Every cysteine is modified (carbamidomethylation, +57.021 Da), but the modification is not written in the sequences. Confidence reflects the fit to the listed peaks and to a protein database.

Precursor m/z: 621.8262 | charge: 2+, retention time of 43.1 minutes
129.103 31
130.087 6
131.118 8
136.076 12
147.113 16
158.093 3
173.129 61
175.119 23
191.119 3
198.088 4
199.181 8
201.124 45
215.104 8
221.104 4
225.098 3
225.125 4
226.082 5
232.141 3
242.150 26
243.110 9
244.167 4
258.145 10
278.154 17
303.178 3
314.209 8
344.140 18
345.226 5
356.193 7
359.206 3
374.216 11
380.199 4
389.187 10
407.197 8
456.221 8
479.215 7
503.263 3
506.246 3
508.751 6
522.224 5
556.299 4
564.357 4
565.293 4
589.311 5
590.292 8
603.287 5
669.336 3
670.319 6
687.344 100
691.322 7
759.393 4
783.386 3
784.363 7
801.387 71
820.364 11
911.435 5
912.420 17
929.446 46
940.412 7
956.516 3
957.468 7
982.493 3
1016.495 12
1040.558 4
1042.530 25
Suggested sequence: SIIQNPSEAQR
Estimated probability: 0.99
Modified residues: none
Error: +1.2 ppm
Bond coverage: 9 of 10
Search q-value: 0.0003
Species: Bombyx mori
Assigned peaks: 175.119 (y1 +R); 303.178 (y2 +Q); 374.216 (y3 +A); 503.263 (y4 +E); 590.292 (y5 +S); 687.344 (y6 +P); 801.387 (y7 +N); 929.446 (y8 +Q); 1042.530 (y9 +I); 201.124 (b2 +SI); 314.209 (b3 +I); 158.093 (y1-NH3); 669.336 (y6-H2O); 670.319 (y6-NH3); 784.363 (y7-NH3); 911.435 (y8-H2O); 912.420 (y8-NH3); 456.221 (y8-H2O^2); 173.129 (a2); 242.150 (internal IQ); 243.110 (internal QN); 356.193 (internal IQN)

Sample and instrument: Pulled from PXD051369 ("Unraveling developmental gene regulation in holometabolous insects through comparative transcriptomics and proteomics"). Sample species: Bombyx mori. The sample: material: whole animal; time: pupa, day 3 post-pupation; stage: pupa. The proteins underwent trypsin digestion. Spectra from Orbitrap Exploris 480, fragmentation method HCD.